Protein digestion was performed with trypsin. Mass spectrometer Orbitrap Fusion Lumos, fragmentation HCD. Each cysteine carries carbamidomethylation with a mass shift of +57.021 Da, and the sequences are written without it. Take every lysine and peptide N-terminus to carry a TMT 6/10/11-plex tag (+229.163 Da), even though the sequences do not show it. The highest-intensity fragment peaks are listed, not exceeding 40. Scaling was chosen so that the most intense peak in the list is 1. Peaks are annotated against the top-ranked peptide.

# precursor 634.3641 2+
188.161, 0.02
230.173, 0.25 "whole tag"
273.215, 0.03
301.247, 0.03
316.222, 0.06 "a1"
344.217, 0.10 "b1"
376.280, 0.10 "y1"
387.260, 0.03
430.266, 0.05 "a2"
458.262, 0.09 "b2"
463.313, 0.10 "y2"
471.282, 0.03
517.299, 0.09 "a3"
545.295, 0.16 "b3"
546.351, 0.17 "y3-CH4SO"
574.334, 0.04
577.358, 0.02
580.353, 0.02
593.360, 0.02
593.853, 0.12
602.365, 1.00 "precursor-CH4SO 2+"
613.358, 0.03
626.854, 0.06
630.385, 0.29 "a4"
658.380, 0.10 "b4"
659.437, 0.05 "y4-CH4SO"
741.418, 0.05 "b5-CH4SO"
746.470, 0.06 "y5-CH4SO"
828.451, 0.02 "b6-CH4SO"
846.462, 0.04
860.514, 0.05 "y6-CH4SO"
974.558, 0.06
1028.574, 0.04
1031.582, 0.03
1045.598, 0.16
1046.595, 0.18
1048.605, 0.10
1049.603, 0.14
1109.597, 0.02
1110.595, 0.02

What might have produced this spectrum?
NNSIM[Oxidation]SK 0.99

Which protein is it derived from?
NAD-dependent epimerase/dehydratase (Dhaf_4463, B8FVR4), residues 174 to 180.

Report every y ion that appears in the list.
y1 and y2.

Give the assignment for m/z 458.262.
The ion observed at m/z 458.262 is b2. It represents the first 2 residues (NN), charge 1+.

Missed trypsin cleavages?
None present.